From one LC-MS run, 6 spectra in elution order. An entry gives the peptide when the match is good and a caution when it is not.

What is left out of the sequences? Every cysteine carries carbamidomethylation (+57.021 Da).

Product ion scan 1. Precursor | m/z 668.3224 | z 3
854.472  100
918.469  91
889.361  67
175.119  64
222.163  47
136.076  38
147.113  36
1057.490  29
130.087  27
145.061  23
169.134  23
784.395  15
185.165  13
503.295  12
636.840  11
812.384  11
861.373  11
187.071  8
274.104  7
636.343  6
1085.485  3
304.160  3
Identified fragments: 147.113: y1 +K, 918.469: y8, 145.061: b2 +SG, 274.104: b3 +Q[Deamidated], 889.361: b8, 1085.485: b10 +PV, 130.087: y1-NH3, 861.373: a8, 1057.490: a10
Plausible peptides:
- SGQ[Deamidated]SEDRQPVP[Oxidation]GQQMTLK | 55%
- SGQ[Deamidated]SEDRQPVPGQQM[Oxidation]TLK | 30%

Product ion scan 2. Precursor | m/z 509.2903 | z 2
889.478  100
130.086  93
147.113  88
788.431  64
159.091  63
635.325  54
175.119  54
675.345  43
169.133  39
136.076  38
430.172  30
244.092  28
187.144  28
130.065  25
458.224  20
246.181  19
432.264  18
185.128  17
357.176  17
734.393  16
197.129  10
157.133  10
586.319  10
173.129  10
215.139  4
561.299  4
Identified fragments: 147.113: y1 +K, 246.181: y2 +V, 432.264: y3 +W, 561.299: y4 +Q[Deamidated], 675.345: y5 +N, 788.431: y6 +I, 889.478: y7 +T, 586.319: b5, 130.086: y1-NH3, 187.144: int TI-CO, 197.129: int TI-H2O, 215.139: int TI, 244.092: int NQ[Deamidated], 357.176: int INQ[Deamidated], 430.172: int NQ[Deamidated]W, 458.224: int TINQ[Deamidated], 159.091: immonium W
Plausible peptides:
- KTINQ[Deamidated]WVK | 90%
- KTIN[Deamidated]QWVK | 10%

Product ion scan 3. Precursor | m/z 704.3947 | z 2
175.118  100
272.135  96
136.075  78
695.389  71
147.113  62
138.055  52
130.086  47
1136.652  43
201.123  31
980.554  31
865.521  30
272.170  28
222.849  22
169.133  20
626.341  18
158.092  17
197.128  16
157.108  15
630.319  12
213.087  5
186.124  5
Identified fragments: 175.118: y1 +R, 272.170: y2 +P, 865.521: y8, 980.554: y9 +N[Deamidated], 1136.652: y10 +R, 626.341: y11++ +N[Deamidated], 272.135: b2 +RN[Deamidated], 157.108: y1-H2O, 158.092: y1-NH3, 695.389: parent-H2O++, 169.133: int PV-CO, 197.128: int PV
Plausible peptides:
- RN[Deamidated]RN[Deamidated]VNPVALPR | 98%

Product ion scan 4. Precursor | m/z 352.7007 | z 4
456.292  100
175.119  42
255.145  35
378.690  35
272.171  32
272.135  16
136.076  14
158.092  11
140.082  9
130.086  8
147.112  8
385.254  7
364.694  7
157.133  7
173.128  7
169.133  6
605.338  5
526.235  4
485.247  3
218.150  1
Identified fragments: 175.119: y1 +R, 272.171: y2 +P, 385.254: y3 +L, 456.292: y4 +A, 272.135: b2 +RN[Deamidated], 378.690: b6++, 158.092: y1-NH3, 255.145: y2-NH3, 485.247: int N[Deamidated]RNV
Plausible peptides:
- RN[Deamidated]RNVN[Deamidated]PVALPR | 50%
- RN[Deamidated]RN[Deamidated]VNPVALPR | 45%
- RNRN[Deamidated]VN[Deamidated]PVALPR | 5%

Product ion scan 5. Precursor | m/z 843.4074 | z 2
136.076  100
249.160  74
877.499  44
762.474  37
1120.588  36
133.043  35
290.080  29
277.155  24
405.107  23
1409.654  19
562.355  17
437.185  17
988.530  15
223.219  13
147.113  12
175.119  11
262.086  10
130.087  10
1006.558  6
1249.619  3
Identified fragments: 147.113: y1 +K, 562.355: y5, 762.474: y7 +SI, 877.499: y8 +D, 1006.558: y9 +Q[Deamidated], 1120.588: y10 +N, 1249.619: y11 +E, 1409.654: y12 +C, 277.155: b2 +YI, 437.185: b3 +C, 130.087: y1-NH3, 988.530: y9-H2O, 249.160: a2, 262.086: int CE-CO, 290.080: int CE, 133.043: immonium C(cam), 136.076: immonium Y
Plausible peptides:
- YICENQ[Deamidated]DSISSKLK | 55%
- YICEN[Deamidated]QDSISSKLK | 40%

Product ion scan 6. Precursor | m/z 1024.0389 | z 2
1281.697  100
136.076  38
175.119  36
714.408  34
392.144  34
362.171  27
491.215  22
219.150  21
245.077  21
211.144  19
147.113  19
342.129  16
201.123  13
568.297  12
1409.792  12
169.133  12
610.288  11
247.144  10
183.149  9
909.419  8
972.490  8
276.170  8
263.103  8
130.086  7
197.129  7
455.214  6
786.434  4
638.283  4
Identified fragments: 147.113: y1 +K, 714.408: y6, 972.490: y8 +EE, 1281.697: y11 +PLV, 1409.792: y12 +K, 247.144: b2 +VF, 362.171: b3 +D, 491.215: b4 +E, 638.283: b5 +F, 130.086: y1-NH3, 219.150: a2, 610.288: a5, 183.149: int PL-CO, 211.144: int PL, 245.077: int DE, 263.103: int FD, 276.170: int FK, 342.129: int PQ[Deamidated]N[Deamidated], 392.144: int FDE, 455.214: int VEEP, 568.297: int PLVEE
Plausible peptides:
- VFDEFKPLVEEPQ[Deamidated]N[Deamidated]LIK | 95%

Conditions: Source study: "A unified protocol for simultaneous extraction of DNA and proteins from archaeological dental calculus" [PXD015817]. Source organism: Homo sapiens. The study tests a unified protocol that extracts DNA and proteins together from archaeological dental calculus, against standard DNA-only and protein-only (FASP) protocols. Calculus from several individuals of differing age and preservation was extracted with both protein protocols at two starting weights (2 mg and 10 mg) and analysed by LC-MS/MS. Experimental condition: material: archaeological dental calculus. Proteolysis was carried out with trypsin. Instrument for these spectra: Q Exactive.